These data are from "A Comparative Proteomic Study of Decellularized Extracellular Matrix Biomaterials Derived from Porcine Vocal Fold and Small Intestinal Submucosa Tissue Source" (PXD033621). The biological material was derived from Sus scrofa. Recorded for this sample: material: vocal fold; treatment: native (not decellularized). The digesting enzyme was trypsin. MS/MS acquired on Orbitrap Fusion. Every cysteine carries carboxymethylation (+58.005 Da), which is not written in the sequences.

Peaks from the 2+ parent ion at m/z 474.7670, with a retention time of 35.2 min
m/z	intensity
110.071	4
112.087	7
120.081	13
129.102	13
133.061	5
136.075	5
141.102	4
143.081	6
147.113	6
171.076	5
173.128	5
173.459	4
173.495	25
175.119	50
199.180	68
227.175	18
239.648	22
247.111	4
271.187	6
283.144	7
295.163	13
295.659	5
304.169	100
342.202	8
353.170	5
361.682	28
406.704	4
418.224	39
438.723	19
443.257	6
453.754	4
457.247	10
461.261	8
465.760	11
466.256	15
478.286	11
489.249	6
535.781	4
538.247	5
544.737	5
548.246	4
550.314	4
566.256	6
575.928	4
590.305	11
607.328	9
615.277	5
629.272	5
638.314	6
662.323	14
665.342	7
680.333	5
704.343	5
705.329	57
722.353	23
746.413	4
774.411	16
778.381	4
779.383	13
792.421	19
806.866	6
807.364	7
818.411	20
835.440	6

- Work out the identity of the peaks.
  175.12 = y1 +R, 478.29 = y3 +FR, 607.33 = y4 +E, 304.17 = y4++, 722.35 = y5 +D, 361.68 = y5++, 835.44 = y6 +L, 418.22 = y6++, 227.18 = b2 +LL, 342.20 = b3 +D, 774.41 = b6 +EFR, 461.26 = y3-NH3, 590.31 = y4-NH3, 295.16 = y4-H2O++, 295.66 = y4-NH3++, 704.34 = y5-H2O, 705.33 = y5-NH3, 353.17 = y5-NH3++, 818.41 = y6-NH3, 199.18 = a2, 746.41 = a6, 465.76 = p-H2O++, 466.26 = p-NH3++, 548.25 = internal DEFR, 112.09 = R-NH3 immonium, 120.08 = F immonium

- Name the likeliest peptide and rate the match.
  * LLDEFRR (confidence 0.98)

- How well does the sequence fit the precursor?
  +0.6 ppm, based on a calculated m/z of 474.7667.

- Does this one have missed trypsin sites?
  Missed cleavages: 1; C-terminal to R6.

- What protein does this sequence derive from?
  Serpin domain-containing protein (LOC106504545, F1SCC9), residues 68 to 74.

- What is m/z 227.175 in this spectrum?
  m/z 227.175, ion b2, the first 2 residues (LL), charge 1+.